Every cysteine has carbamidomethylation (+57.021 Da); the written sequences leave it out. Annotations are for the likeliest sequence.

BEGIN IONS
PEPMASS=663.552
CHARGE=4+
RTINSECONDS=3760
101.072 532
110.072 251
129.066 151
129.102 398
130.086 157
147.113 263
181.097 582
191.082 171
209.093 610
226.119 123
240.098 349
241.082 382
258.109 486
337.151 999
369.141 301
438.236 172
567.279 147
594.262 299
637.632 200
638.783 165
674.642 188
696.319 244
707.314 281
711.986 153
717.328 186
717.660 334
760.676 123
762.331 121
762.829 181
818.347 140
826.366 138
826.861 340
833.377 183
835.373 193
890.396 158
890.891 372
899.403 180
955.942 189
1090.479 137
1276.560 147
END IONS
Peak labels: 337.15 [b3-H2O] | 209.09 [b2-H2O] | 101.07 [Imm-Q] | 258.11 [internal-QE] | 129.10 [y1-H2O] | 890.89 [y13-NH3²⁺] | 240.10 [internal-QE-H2O] | 826.86 [y12-NH3²⁺] | 707.31 [y10²⁺] | 147.11 [y1] | 110.07 [Imm-H] | 696.32 [y5] | 637.63 [y14³⁺] | 835.37 [y12²⁺] | 955.94 [y14²⁺] | 833.38 [y6] | 762.83 [y11-NH3²⁺] | 899.40 [y13²⁺] | 438.24 [y3] | 638.78 [y9²⁺] | 890.40 [y13-H2O²⁺] | 130.09 [y1-NH3] | 567.28 [y4] | 1276.56 [y9] | 826.37 [y12-H2O²⁺] | 1090.48 [y8] | 226.12 [internal-PQ] | 762.33 [y11-H2O²⁺]
Best candidate: EPQEQELQQQHWEQHEEYQK
Confidence: confident
Elemental formula: C114H163N33O41 | From protein: Involucrin (IVL, P07476) | Location: 81-100 | Taxon: Homo sapiens

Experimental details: Sample from Homo sapiens. The sample: material: stimulated saliva; extract: LysC and trypsin digest; method: nano-LC C18 reversed phase, Q Exactive HF, top12 DDA HCD. Digestion: trypsin. Fragmentation method: HCD.